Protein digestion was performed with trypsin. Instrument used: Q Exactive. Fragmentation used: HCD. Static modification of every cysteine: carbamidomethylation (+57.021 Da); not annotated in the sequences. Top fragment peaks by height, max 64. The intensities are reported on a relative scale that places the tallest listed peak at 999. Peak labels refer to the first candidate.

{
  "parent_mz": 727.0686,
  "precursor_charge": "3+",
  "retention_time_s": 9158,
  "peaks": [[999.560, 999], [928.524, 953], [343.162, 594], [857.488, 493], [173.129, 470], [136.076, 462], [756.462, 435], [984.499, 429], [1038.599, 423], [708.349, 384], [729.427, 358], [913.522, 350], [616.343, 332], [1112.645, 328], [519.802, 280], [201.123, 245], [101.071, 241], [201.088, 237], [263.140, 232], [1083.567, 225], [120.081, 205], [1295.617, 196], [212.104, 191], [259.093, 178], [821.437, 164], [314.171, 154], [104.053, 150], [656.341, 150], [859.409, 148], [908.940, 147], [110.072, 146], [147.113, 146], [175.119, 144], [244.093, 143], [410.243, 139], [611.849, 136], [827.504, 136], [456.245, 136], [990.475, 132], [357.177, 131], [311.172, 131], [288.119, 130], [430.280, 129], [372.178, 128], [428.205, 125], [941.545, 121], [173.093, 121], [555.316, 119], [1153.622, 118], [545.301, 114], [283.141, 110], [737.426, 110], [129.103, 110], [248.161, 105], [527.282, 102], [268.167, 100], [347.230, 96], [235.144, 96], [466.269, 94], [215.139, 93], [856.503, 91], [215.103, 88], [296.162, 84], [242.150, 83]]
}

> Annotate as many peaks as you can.
y(7): 756.462
y(10): 1038.599
y(10)++: 519.802
b(2): 201.088
b(3): 314.171
y(1): 147.113
internal-PNVV: 410.243
y(8): 827.504
internal-PNV: 311.172
internal-TAD: 288.119
y(9): 941.545
a(2): 173.093
b(6): 555.316
y(11): 1153.622
internal-PNA: 283.141
b(8)-H2O: 737.426
y(1)-H2O: 129.103
y(2): 248.161
y(3): 347.230
b(5)-H2O: 466.269
y(4)-NH3++: 215.139
b(3)-H2O: 296.162
internal-LGA: 242.150

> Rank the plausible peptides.
EALLGAVTVTADPNAPNVVVTK - confident
Probably mixed in: VDQLAAQLADLAAR (2+), giving y(1) 175.119, b(2) 215.103, b(3) 343.162, y(4) 430.280, b(4) 456.245, b(5) 527.282, y(6) 616.343, y(7) 729.427, y(8) 857.488, y(9) 928.524, y(10) 999.560, y(11) 1112.645